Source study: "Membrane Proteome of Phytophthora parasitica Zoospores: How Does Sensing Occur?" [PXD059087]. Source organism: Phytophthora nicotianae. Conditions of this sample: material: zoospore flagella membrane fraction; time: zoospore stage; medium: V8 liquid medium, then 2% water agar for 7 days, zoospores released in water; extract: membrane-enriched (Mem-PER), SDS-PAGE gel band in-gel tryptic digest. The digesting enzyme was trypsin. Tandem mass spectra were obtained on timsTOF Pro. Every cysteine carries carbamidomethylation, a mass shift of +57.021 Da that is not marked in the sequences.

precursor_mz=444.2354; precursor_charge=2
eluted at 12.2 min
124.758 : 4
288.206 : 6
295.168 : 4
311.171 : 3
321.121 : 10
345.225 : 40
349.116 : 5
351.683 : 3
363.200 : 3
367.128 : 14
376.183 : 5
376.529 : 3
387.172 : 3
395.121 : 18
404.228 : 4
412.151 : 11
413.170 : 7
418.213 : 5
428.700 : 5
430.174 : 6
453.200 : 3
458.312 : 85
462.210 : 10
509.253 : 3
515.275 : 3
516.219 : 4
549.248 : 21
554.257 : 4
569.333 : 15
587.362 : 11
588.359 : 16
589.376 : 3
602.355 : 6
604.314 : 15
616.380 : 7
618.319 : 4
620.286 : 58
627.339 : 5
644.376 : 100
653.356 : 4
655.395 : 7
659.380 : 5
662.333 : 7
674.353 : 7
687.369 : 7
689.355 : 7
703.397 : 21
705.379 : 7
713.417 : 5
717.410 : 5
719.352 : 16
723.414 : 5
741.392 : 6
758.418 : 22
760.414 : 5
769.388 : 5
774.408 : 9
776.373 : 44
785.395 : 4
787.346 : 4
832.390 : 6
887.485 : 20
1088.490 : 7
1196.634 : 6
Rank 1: ENGELGLR - 99%
Chemical formula: C36H62N12O14 | Matched intensity: 39% | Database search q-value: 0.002
Annotated peaks: y6 644.376, y4 458.312, y3 345.225, y7 758.418, y5-H2O 569.333, b4-H2O 412.151, y5 587.362, y2 288.206, y7-NH3 741.392, y6-NH3 627.339